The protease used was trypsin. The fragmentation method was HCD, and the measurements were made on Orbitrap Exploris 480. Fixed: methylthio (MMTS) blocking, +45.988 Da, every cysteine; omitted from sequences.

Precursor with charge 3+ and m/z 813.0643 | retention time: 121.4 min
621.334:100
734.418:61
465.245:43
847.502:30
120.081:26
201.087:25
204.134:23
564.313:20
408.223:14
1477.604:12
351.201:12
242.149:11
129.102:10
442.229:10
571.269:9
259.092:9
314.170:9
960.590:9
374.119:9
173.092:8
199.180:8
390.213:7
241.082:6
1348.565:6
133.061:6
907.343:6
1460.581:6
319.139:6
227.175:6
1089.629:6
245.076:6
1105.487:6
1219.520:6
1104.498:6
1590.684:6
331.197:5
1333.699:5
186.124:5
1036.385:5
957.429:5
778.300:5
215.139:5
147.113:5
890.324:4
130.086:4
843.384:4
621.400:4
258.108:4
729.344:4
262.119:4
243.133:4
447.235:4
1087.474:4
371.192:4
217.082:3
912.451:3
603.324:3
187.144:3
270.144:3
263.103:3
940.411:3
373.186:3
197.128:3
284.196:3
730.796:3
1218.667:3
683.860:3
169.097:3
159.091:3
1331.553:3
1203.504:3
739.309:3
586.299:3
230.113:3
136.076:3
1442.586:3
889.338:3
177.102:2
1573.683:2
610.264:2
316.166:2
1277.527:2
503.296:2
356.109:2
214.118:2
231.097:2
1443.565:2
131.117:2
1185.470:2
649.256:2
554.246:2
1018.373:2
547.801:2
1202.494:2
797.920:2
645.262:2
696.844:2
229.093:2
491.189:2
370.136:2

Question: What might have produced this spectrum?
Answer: AELQEGTNNFDEELLLGVGGFGK, probability 99%

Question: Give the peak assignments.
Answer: 120.081 -> immonium F | 129.102 -> y1-H2O+ | 130.086 -> y1-NH3+ | 147.113 -> y1+ | 173.092 -> a2+ | 186.124 -> y2-H2O+ | 199.180 -> LL-CO internal | 201.087 -> b2+ | 204.134 -> y2+ | 214.118 -> GVG internal | 215.139 -> EL-CO internal | 217.082 -> DE-CO internal | 227.175 -> LL internal | 229.093 -> NN internal | 230.113 -> QE-CO internal | 231.097 -> EE-CO internal | 241.082 -> EE-H2O internal | 242.149 -> LQ internal | 243.133 -> EL internal | 245.076 -> DE internal | 258.108 -> QE internal | 259.092 -> EE internal | 262.119 -> NF internal | 263.103 -> FD internal | 284.196 -> LLG internal | 314.170 -> b3+ | 319.139 -> GGFG internal | 351.201 -> y3+ | 356.109 -> DEE-H2O internal | 371.192 -> ELQ internal | 374.119 -> DEE internal | 390.213 -> y4-H2O+ | 408.223 -> y4+ | 442.229 -> b4+ | 465.245 -> y5+ | 491.189 -> NNFD internal | 554.246 -> b5-NH3+ | 564.313 -> y6+ | 571.269 -> b5+ | 621.334 -> y7+ | 729.344 -> b7+ | 734.418 -> y8+ | 843.384 -> b8+ | 847.502 -> y9+ | 957.429 -> b9+ | 960.590 -> y10+ | 1087.474 -> b10-NH3+ | 1089.629 -> y11+ | 1104.498 -> b10+ | 1202.494 -> b11-NH3+ | 1203.504 -> b11-NH3+ isotope | 1218.667 -> y12+ | 1219.520 -> b11+ | 1333.699 -> y13+ | 1348.565 -> b12+ | 1460.581 -> b13-NH3+ | 1477.604 -> b13+ | 1590.684 -> b14+

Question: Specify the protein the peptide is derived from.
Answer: Protein kinase domain-containing protein (AXG93_406s1640, A0A176VEG7), residues 545 to 567 (shared; other genes: 1).

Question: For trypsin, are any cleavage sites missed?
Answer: None were missed.

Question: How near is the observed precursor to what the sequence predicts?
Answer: Calc. m/z 813.0676, error -4.0 ppm.

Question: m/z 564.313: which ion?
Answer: The ion y6+ accounts for m/z 564.313: the last 6 residues (VGGFGK), charge 1+.